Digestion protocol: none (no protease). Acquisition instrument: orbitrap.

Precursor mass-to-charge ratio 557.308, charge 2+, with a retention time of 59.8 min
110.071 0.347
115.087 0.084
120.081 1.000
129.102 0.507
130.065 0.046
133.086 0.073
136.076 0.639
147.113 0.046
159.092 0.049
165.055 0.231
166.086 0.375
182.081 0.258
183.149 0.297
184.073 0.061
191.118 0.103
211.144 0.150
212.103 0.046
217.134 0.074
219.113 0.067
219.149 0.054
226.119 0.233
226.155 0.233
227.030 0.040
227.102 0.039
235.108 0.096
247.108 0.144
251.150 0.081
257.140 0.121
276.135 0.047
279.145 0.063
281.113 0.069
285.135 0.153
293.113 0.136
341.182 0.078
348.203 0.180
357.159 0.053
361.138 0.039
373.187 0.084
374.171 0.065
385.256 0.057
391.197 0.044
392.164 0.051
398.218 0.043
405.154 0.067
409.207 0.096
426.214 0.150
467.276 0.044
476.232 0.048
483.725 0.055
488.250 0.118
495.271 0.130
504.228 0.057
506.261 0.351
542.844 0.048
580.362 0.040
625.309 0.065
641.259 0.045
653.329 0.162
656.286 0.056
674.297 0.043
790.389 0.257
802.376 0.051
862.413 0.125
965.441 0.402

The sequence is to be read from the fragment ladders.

At charge 2+, a precursor m/z of 557.308 gives a neutral mass of 1112.601 Da.

In the y series, reading runs from the C-terminus and begins at water plus a proton (19.018):
y1 166.086: +147.068 = F
y2 281.113: +115.027 = D
y3 409.207: +128.094 = K
y4 506.261: +97.054 = P
y5 653.329: +147.068 = F
y6 790.389: +137.060 = H
Mass difference, last y ion to MH+: 323.22 = a gap of unknown composition

Reading, N- to C-terminus: <323.22>HFPKDF (unresolved stretches are given as masses).

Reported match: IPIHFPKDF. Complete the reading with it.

323.22 = IPI (calculated 323.221)
Its calculated mass is 1112.602 Da, and the precursor gives 1112.601.

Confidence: high
Annotated peaks: 110.071 -> imm H, 120.081 -> imm F, 166.086 -> y1, 183.149 -> a2, 211.144 -> b2, 281.113 -> y2, 341.182 -> internal PKD, 348.203 -> internal PIH, 391.197 -> y3-H2O, 398.218 -> internal IHF, 409.207 -> y3, 488.250 -> y4-H2O, 495.271 -> internal PIHF, 506.261 -> y4, 653.329 -> y5, 790.389 -> y6